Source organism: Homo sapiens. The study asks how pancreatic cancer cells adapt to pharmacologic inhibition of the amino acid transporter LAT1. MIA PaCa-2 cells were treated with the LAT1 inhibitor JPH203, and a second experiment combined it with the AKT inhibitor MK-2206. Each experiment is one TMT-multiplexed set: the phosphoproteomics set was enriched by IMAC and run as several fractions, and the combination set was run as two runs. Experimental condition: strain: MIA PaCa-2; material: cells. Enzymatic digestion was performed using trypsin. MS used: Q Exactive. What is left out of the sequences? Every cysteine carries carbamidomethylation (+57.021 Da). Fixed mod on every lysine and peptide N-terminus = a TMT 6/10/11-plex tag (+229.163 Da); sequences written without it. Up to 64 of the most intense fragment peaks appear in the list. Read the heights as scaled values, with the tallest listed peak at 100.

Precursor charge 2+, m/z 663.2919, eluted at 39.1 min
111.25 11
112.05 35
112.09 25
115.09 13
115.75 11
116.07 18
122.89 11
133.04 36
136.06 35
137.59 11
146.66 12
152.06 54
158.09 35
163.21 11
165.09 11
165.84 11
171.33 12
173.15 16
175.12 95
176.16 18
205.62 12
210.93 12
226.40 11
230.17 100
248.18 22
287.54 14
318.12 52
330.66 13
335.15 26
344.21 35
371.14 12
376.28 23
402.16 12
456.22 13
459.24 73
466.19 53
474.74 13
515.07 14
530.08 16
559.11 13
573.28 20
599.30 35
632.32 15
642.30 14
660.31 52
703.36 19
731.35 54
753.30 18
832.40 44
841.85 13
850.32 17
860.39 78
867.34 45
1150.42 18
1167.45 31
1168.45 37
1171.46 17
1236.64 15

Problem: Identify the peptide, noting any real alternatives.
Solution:
- NDNSAEMCR [0.99]

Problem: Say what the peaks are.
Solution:
y1 +R 175.12
y2 +C 335.15
y3 +M 466.19
y6 +SAE 753.30
y7 +N 867.34
b1 +N 344.21
b2 +D 459.24
b3 +N 573.28
b4 +S 660.31
b5 +A 731.35
b6 +E 860.39
y1-NH3 158.09
y2-NH3 318.12
y7-NH3 850.32
b4-H2O 642.30
a4 632.32
a5 703.36
a6 832.40
int NSAE 402.16
Imm-R-NH3 112.09
Imm-C(cam) 133.04
tag ion 230.17

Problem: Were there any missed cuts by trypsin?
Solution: Zero missed sites.